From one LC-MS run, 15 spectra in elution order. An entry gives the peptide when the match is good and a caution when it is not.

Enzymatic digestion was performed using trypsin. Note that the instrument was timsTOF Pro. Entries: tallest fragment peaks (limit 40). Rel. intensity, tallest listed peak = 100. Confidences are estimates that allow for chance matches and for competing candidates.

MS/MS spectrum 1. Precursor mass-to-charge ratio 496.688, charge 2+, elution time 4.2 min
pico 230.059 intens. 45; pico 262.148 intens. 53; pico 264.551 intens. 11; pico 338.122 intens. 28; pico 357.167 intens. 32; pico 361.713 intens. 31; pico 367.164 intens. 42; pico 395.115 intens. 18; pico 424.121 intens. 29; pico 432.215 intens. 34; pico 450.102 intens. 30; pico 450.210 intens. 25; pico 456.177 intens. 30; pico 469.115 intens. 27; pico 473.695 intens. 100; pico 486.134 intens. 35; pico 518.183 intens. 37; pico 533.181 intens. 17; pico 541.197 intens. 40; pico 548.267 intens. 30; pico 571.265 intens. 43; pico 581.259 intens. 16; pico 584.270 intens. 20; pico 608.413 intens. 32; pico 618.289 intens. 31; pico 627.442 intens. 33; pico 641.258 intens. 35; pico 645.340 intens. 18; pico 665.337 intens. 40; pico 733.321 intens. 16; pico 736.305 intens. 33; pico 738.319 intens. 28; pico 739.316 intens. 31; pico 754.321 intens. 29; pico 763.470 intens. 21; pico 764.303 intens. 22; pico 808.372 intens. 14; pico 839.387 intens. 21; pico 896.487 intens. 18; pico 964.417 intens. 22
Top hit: unidentified

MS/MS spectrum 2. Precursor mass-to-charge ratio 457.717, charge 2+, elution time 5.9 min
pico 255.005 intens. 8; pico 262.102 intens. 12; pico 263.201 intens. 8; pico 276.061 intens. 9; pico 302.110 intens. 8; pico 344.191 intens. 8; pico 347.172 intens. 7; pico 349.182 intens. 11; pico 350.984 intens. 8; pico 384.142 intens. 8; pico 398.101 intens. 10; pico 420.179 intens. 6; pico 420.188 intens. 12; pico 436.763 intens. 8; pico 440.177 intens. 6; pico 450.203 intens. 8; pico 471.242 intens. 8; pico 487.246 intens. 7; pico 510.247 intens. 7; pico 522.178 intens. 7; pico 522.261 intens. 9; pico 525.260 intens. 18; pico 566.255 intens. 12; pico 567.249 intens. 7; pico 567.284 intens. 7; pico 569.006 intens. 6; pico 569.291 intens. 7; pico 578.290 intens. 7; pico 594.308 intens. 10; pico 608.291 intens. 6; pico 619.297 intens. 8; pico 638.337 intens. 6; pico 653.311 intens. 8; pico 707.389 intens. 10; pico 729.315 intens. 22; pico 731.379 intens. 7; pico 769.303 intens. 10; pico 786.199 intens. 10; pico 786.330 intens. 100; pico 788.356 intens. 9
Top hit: KGYFEDR
How sure: very weak
Ions assigned:
  786.330 y6
  729.315 y5
  566.255 y4
  349.182 b3
  769.303 y6-NH3

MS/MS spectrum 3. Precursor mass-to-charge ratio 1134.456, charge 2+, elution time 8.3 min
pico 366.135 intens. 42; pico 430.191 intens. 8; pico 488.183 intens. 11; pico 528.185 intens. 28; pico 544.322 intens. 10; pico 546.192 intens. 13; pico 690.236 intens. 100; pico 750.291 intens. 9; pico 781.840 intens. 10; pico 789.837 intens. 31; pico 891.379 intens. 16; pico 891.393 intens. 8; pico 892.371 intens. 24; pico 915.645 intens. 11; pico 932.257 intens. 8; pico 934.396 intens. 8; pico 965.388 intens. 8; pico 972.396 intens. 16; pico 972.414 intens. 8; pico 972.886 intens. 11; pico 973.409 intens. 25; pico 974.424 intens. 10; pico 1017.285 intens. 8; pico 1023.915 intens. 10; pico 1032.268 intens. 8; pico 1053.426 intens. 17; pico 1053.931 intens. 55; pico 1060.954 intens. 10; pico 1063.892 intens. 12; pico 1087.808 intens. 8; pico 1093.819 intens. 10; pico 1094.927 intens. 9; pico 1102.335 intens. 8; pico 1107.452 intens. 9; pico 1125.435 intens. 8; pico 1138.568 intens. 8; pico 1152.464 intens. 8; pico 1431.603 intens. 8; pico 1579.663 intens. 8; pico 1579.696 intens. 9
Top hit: no confident match

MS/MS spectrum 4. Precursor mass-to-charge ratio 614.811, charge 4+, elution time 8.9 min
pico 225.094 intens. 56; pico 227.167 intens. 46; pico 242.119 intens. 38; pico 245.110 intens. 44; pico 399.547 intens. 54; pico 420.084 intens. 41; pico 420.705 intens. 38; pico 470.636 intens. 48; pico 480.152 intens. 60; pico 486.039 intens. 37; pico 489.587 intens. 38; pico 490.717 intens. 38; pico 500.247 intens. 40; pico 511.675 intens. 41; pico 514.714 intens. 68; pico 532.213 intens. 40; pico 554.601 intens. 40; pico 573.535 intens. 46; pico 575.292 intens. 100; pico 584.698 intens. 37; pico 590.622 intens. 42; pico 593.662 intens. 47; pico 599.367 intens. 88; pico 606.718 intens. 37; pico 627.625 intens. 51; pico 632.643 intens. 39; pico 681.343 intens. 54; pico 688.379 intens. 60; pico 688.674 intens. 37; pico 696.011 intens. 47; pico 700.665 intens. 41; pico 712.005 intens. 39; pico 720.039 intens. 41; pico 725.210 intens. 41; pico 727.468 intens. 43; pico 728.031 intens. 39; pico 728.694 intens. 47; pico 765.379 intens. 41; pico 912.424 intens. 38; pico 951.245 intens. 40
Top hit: unidentified

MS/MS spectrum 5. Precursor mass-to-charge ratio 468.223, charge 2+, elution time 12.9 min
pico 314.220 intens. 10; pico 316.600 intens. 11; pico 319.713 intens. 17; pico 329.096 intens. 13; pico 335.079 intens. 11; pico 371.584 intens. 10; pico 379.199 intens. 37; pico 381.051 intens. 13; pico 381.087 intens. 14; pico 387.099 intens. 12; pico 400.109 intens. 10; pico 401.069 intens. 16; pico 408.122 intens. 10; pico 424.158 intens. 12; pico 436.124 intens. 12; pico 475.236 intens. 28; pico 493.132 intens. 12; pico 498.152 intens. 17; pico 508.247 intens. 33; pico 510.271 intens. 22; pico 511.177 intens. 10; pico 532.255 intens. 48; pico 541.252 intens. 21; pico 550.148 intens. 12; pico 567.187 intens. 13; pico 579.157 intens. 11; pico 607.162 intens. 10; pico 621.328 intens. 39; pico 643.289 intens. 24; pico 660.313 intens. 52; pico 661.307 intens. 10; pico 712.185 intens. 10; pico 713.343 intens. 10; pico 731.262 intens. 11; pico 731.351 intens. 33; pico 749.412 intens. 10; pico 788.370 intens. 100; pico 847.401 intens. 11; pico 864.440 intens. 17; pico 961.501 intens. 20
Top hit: FGAQGWNR
How sure: strong
Chemical formula: C42H58N14O11
Calculated mass: 934.4409 Da
Explained intensity: 36%
Order not shown by the fragments: W6-R8
Ions assigned:
  788.370 y7
  660.313 y5
  532.255 y4
  731.351 y6
  475.236 y3
  643.289 y5-NH3

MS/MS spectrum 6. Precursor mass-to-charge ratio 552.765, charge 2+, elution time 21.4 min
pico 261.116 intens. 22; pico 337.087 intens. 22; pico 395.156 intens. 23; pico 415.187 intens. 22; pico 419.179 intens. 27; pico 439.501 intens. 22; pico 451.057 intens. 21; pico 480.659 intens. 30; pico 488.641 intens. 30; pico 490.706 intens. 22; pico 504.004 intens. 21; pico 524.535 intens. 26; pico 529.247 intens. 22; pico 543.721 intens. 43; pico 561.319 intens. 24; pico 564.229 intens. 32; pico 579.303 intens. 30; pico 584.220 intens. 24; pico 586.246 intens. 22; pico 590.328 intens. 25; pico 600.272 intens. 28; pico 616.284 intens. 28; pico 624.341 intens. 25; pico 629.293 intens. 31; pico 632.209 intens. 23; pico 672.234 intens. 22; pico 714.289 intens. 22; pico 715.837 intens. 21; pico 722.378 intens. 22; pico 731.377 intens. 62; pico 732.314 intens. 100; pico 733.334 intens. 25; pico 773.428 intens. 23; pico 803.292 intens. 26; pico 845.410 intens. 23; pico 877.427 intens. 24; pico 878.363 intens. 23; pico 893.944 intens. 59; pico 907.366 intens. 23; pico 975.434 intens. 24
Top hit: none found

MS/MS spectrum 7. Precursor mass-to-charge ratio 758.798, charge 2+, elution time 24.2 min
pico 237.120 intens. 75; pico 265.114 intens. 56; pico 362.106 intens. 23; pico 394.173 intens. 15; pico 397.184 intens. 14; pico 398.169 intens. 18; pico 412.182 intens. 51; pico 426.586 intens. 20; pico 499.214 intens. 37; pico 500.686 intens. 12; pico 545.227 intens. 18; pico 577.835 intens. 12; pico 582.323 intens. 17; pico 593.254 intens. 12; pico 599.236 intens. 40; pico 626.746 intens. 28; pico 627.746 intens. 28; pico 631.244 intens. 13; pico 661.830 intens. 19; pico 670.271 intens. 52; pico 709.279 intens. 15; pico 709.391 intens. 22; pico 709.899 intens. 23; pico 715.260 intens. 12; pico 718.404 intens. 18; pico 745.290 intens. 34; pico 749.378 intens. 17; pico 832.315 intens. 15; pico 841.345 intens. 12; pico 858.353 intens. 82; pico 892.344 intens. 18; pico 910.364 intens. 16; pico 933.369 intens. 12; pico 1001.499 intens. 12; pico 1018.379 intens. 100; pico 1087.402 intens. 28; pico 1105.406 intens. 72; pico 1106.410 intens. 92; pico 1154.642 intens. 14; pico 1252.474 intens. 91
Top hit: unassigned

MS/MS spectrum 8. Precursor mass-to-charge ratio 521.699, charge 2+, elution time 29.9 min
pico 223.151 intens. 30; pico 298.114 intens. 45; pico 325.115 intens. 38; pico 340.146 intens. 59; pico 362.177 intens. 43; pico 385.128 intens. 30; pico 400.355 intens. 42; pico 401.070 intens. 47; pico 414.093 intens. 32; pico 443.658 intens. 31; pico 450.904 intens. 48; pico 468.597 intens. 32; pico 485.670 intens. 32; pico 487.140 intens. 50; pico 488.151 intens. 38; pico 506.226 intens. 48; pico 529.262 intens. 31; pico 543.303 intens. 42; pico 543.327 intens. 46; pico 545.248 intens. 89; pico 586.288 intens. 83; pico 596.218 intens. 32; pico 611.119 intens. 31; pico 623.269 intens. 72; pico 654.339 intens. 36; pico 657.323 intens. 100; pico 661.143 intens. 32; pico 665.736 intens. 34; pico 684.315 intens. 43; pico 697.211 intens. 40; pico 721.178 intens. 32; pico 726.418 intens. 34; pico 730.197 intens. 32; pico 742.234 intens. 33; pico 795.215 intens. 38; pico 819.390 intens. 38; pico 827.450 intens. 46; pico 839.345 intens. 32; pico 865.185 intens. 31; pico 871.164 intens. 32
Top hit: not identified

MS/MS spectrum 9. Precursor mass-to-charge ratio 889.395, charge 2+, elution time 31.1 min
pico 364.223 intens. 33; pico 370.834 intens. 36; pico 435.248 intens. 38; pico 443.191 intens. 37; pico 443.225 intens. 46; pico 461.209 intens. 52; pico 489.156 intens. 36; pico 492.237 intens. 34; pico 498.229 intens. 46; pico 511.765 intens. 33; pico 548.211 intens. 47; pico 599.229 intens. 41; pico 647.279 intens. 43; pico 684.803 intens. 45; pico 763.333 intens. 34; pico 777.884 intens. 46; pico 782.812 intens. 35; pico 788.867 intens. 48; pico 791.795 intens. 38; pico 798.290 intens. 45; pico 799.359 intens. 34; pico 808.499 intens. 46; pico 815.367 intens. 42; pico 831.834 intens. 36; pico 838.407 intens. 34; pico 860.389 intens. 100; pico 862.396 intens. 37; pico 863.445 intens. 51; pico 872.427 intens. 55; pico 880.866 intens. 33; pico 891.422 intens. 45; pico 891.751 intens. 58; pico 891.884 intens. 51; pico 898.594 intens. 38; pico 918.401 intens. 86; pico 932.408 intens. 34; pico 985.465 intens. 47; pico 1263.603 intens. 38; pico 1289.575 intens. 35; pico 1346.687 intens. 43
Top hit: none found

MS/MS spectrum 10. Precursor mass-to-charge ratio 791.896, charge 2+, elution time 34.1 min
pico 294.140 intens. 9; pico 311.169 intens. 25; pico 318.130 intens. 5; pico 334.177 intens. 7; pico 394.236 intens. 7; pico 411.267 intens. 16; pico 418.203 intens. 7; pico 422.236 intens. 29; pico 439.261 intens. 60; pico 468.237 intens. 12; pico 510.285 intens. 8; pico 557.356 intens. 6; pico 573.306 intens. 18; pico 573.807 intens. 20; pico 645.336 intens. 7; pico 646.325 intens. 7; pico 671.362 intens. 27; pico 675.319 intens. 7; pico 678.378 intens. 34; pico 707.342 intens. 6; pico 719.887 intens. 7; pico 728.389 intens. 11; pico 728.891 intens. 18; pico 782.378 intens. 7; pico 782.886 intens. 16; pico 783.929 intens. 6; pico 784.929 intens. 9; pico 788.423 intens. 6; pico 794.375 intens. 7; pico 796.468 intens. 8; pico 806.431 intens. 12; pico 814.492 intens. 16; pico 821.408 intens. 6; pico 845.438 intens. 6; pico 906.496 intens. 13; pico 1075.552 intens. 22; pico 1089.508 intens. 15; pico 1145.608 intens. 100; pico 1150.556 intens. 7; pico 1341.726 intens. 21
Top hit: no peptide assigned

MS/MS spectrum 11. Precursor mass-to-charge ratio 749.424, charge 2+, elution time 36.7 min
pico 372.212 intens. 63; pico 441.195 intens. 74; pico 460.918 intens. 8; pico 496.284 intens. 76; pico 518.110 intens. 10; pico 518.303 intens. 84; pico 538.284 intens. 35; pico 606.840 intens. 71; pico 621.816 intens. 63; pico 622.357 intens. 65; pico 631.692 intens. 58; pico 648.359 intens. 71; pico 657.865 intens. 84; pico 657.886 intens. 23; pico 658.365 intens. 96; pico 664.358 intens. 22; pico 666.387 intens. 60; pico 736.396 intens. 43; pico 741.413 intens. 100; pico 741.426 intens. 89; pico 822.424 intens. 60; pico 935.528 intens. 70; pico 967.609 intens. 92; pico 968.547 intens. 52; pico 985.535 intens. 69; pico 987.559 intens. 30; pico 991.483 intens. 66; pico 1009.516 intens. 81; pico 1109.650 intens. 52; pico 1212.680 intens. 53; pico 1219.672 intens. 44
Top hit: not identified

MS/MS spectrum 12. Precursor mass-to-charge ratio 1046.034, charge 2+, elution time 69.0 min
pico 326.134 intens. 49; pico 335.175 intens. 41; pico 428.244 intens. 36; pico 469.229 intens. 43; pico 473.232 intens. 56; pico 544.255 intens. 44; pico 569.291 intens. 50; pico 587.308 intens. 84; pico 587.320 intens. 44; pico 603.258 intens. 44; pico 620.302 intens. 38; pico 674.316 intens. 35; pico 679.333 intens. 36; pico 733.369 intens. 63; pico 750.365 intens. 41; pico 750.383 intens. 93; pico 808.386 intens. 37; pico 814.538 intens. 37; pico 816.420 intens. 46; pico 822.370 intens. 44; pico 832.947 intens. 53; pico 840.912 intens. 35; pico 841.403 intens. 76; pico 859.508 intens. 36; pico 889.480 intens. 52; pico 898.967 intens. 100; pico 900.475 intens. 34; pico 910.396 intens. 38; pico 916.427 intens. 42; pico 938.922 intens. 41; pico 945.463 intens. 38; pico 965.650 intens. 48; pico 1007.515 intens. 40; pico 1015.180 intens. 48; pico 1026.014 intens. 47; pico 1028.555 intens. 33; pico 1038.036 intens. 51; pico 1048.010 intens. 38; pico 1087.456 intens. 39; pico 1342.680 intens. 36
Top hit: FPITQYPVSLEIINEDGR
How sure: weak
Ions assigned:
  750.383 b6
  733.369 b6-NH3
  816.420 y7
  587.320 b5
  945.463 y8
  808.386 y14-NH3++

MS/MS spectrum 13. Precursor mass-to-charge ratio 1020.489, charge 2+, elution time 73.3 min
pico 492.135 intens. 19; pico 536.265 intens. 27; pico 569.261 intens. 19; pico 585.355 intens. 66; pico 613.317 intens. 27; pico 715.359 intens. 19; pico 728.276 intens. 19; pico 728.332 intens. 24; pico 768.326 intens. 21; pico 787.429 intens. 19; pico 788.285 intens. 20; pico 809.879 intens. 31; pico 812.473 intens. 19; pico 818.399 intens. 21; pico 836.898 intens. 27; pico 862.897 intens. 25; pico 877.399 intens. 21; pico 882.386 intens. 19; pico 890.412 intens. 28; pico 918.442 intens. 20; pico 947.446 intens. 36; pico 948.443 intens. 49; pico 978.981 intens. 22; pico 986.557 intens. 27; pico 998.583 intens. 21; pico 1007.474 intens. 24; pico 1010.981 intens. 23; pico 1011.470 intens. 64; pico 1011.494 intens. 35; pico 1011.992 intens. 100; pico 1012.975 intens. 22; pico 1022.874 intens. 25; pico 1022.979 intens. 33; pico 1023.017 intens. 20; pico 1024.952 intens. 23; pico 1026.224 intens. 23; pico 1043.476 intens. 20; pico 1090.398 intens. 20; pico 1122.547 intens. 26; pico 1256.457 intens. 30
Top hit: unassigned

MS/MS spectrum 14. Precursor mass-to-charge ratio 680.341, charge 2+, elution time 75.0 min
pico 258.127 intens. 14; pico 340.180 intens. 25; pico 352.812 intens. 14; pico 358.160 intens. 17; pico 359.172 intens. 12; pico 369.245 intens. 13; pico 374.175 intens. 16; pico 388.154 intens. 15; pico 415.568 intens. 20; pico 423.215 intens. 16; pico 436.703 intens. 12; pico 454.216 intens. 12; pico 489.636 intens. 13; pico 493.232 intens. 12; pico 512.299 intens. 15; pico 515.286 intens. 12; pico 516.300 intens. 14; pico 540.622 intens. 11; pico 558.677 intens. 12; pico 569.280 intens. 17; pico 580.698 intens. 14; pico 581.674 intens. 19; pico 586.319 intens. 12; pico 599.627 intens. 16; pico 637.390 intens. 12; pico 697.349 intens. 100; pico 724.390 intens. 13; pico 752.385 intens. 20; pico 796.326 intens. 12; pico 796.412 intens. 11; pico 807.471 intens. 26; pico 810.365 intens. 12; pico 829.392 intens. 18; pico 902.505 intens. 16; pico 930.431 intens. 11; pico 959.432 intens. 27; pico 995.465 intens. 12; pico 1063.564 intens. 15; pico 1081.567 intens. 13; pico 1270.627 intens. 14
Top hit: no reliable match

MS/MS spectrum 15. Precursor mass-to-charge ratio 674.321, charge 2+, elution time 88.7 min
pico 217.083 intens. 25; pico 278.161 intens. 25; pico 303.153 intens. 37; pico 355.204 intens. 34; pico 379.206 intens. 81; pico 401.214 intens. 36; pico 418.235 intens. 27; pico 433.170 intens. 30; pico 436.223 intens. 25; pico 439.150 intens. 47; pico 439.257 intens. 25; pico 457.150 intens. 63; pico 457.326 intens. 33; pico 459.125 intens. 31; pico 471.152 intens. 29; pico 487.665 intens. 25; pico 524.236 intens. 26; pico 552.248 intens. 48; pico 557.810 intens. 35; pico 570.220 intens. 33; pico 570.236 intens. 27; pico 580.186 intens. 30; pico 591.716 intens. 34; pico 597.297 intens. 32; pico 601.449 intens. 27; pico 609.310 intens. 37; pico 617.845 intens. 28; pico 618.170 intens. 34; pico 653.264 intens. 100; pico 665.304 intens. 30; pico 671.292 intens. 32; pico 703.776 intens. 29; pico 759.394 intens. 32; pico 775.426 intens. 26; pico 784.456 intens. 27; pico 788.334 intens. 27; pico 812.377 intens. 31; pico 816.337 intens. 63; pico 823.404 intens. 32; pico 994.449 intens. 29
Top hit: not identified